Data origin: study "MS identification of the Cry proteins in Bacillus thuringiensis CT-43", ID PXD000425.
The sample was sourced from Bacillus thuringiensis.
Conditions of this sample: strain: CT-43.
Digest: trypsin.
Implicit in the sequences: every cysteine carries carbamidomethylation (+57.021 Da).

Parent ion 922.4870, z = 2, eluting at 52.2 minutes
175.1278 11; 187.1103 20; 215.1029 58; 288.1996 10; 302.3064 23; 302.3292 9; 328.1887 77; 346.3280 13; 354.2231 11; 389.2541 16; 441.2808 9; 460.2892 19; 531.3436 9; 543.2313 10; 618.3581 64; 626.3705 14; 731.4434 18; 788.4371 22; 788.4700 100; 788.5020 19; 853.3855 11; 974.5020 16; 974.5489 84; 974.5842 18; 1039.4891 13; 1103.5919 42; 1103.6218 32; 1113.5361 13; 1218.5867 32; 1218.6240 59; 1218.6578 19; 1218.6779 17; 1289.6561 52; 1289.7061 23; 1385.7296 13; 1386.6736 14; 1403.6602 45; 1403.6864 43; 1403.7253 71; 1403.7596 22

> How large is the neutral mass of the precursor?
1842.959 Da = 2 × (m/z − 1.00728).

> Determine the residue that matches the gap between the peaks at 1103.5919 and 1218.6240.
The residue mass of aspartate (D) is 115.0269, which matches the gap of 115.0321.

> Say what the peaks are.
288.1996 = y2, 389.2541 = y3, 460.2892 = y4, 618.3581 = y6, 731.4434 = y7, 788.4700 = y8, 974.5489 = y9, 1103.5919 = y10, 1218.6240 = y11, 1289.6561 = y12, 1403.6864 = y13, 215.1029 = b2, 328.1887 = b3, 441.2808 = b4, 1113.5361 = b10, 1386.6736 = y13-NH3, 853.3855 = b8-NH3, 1039.4891 = b9-NH3, 187.1103 = a2

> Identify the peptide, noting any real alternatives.
DVILNADEWGISAATLR
ID confidence: high

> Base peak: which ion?
m/z 788.4700, ion y8, the last 8 residues (GISAATLR), charge 1+.

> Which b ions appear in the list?
b2, b3, b4 and b10.

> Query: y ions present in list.
y2, y3, y4, y6, y7, y8, y9, y10, y11, y12 and y13.